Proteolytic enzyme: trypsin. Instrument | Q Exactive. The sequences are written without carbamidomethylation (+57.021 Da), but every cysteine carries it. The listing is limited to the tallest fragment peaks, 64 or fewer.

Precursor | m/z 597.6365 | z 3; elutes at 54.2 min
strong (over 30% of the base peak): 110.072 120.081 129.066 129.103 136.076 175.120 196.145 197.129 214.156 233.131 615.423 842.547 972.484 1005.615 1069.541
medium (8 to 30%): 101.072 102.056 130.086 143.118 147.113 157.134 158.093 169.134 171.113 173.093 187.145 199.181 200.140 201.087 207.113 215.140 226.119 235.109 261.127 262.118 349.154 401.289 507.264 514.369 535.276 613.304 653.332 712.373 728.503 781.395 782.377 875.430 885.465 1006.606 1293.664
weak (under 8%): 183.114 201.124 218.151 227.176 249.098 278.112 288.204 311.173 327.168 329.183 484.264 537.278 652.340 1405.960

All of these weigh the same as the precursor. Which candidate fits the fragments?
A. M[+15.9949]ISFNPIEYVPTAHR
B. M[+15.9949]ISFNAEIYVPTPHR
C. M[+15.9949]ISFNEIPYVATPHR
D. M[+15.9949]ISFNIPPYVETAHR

It's D: M[+15.9949]ISFNIPPYVETAHR.

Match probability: 99%
Fragment ions:
175.120  y(1)
484.264  y(4)
613.304  y(5)
712.373  y(6)
875.430  y(7)
972.484  y(8)
1069.541  y(9)
535.276  y(9)++
261.127  b(2)
158.093  y(1)-NH3
197.129  b(2)-CH4SO
233.131  a(2)
102.056  imm(E)
110.072  imm(H)
120.081  imm(F)
136.076  imm(Y)
Probably co-isolated: QIAETNKYNITILLR, 3+, precursor 597.35. Ions: y(2) 288.204, y(3) 401.289, y(4) 514.369, y(5) 615.423, y(6) 728.503, y(7) 842.547